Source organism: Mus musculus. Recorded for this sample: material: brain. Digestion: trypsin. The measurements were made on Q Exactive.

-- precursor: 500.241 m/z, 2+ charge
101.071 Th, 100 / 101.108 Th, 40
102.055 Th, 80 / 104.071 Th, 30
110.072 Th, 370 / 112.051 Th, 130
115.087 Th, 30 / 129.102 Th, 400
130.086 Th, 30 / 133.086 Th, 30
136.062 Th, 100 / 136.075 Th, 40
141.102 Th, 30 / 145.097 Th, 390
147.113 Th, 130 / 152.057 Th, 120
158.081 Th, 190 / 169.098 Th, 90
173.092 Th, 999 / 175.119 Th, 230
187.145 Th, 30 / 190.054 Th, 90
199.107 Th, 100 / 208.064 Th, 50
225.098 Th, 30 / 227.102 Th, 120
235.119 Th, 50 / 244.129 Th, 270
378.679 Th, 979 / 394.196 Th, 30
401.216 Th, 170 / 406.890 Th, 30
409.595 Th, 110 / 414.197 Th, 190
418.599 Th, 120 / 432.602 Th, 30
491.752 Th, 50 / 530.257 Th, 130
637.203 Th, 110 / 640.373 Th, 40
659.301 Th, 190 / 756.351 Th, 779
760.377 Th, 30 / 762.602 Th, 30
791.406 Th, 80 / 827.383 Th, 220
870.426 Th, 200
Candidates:
1. TAAPEEPER	firm
Modifications: none; Calculated mass: 998.4669 Da; Intensity explained: 64%; Species: Mus musculus
Fragment matches:
| m/z | ion |
|---|---|
| 175.119 | y_1 |
| 401.216 | y_3 |
| 530.257 | y_4 |
| 659.301 | y_5 |
| 756.351 | y_6 |
| 378.679 | y_6^2+ |
| 827.383 | y_7 |
| 414.197 | y_7^2+ |
| 173.092 | b_2 |
| 244.129 | b_3 |
| 145.097 | a_2 |
| 141.102 | internal AP-CO |
| 169.098 | internal AP |
| 199.107 | internal PE-CO |
| 227.102 | internal PE |
| 102.055 | imm. E |